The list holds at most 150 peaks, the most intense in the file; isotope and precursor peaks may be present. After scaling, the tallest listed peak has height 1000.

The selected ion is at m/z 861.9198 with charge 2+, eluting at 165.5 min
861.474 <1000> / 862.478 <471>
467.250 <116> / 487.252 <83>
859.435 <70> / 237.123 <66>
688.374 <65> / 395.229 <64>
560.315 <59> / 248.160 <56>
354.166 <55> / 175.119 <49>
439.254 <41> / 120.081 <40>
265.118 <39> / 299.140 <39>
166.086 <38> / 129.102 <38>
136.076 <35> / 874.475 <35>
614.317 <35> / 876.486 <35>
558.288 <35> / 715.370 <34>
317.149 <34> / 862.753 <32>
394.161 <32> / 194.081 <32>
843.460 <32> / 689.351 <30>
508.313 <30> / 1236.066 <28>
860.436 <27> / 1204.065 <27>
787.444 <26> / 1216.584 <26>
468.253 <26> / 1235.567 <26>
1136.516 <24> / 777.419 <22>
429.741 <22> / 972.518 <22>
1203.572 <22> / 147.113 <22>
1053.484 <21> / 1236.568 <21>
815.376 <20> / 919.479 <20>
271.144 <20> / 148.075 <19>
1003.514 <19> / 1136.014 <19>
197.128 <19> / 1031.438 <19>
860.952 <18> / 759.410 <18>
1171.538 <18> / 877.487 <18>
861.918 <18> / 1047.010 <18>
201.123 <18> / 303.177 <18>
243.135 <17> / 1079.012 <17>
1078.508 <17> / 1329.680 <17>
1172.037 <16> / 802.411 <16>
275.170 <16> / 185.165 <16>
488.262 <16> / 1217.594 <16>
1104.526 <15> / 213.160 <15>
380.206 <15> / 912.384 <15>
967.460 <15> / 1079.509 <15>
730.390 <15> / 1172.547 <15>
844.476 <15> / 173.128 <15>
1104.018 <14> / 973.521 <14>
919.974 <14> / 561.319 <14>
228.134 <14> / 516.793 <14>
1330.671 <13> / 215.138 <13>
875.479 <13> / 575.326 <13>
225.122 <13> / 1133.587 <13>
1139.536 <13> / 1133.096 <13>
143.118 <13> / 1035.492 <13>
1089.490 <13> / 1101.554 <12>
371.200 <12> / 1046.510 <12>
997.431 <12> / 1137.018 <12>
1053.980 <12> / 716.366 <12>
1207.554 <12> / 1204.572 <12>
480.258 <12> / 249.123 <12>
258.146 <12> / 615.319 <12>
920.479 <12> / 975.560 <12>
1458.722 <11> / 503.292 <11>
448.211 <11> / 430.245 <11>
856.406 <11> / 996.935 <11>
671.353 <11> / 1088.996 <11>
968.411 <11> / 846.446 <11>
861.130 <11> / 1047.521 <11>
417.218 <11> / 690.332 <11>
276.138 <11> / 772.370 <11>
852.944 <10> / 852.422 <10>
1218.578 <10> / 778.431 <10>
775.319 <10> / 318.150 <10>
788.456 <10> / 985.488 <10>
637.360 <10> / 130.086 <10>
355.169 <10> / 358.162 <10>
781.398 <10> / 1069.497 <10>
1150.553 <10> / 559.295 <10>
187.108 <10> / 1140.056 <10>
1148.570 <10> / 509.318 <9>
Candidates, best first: {"TYELDEIGIMAPDQK": "99%"}
Modifications: none | Chemical formula: C75H119N17O27S | Monoisotopic mass: 1721.8182 Da | Error: +4.0 ppm | Intensity explained: 15% | Residues whose order the peaks leave open: T1-Y2, I9-M10, P12-D13
Explained peaks: 129.102 (y1-H2O) | 130.086 (y1-NH3) | 136.076 (immonium Y) | 147.113 (y1) | 237.123 (a2) | 258.146 (y2-NH3) | 265.118 (b2) | 275.170 (y2) | 358.162 (int(ELD)) | 394.161 (b3) | 487.252 (y4) | 558.288 (y5) | 559.295 (y5 isotope) | 802.411 (y7) | 859.435 (y8) | 860.436 (y8 isotope) | 861.918 (p++) | 972.518 (y9) | 973.521 (y9 isotope) | 1101.554 (y10) | 1216.584 (y11) | 1217.594 (y11 isotope) | 1218.578 (b11-H2O) | 1329.680 (y12) | 1458.722 (y13)

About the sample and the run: Conditions of this sample: organism: Synechococcus; treatment: cyanophage infection. The protease here was trypsin. Note that the data were acquired on Q Exactive with HCD fragmentation.